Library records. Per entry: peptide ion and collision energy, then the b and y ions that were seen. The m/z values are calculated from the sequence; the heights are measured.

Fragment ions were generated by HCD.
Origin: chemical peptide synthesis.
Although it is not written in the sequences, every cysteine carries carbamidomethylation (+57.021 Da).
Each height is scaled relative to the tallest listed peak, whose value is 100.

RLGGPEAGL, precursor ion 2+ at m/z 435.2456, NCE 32
132.10 36 y1
189.12 39 y2
241.15 2 b5^2+
260.16 4 y3
270.19 1 b2
305.67 5 b6^2+
341.19 2 b7^2+
384.24 24 b4
481.29 3 b5
610.33 100 b6
681.37 29 b7
738.39 43 b8

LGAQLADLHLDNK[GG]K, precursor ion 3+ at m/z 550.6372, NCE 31
147.11 14 y1
171.11 42 b2
242.15 14 b3
370.21 14 b4
389.25 4 y2
434.74 16 y6^2+
483.29 5 b5
491.28 26 y7^2+
503.29 15 y3
548.79 14 y8^2+
584.31 48 y9^2+
618.32 20 y4
640.85 72 y10^2+
669.36 5 b7
704.88 26 y11^2+
731.40 29 y5
740.40 26 y12^2+
768.91 100 y13^2+
868.46 22 y6
981.55 7 y7
1096.57 11 y8
1167.61 13 y9
1280.70 6 y10

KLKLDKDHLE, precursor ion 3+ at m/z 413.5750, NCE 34
148.06 100 y1
242.19 36 b2
261.14 43 y2
299.70 2 b5^2+
370.28 4 b3
378.68 4 y6^2+
398.20 17 y3
435.22 4 y7^2+
489.79 23 b8^2+
499.27 34 y8^2+
513.23 13 y4
546.33 4 b9^2+
555.81 34 y9^2+
598.39 4 b5
641.33 11 y5
756.35 13 y6
869.44 26 y7

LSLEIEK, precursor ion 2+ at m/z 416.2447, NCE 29
147.11 37 y1
201.12 63 b2
276.16 30 y2
389.24 66 y3
631.37 100 y5
718.40 3 y6

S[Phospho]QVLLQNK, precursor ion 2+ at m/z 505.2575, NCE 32
147.11 11 y1
261.16 30 y2
296.06 9 b2
308.19 2 y5^2+
389.21 23 y3
395.13 13 b3
502.30 51 y4
615.38 100 y5
714.45 55 y6